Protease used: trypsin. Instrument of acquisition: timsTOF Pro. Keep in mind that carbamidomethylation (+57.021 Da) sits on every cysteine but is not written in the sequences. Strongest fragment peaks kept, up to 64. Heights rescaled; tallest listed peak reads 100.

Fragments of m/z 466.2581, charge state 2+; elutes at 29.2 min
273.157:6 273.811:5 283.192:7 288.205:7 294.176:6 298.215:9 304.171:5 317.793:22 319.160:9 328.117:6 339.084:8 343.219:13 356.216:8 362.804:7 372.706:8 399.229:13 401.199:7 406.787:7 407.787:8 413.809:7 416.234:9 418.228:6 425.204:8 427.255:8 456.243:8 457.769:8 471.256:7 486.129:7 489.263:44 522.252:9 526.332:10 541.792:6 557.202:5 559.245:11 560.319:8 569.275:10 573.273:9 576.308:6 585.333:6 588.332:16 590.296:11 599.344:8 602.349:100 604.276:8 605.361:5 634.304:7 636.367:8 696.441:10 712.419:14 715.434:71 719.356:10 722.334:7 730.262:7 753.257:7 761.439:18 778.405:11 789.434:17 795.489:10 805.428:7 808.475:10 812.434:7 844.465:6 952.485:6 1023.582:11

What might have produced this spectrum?
SEILAVDGK (confidence 99%)

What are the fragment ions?
y3 (319.160), y4 (418.228), y5 (489.263), y6 (602.349), y7 (715.434), y8 (844.465), y4-17 (401.199), y5-18 (471.256), int. EIL (356.216), int. EILA (427.255)

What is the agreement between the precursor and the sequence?
The error is -0.6 ppm relative to the theoretical m/z of 466.2584.

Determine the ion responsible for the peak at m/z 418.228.
m/z 418.228: y4, the last 4 residues (VDGK), charge 1+.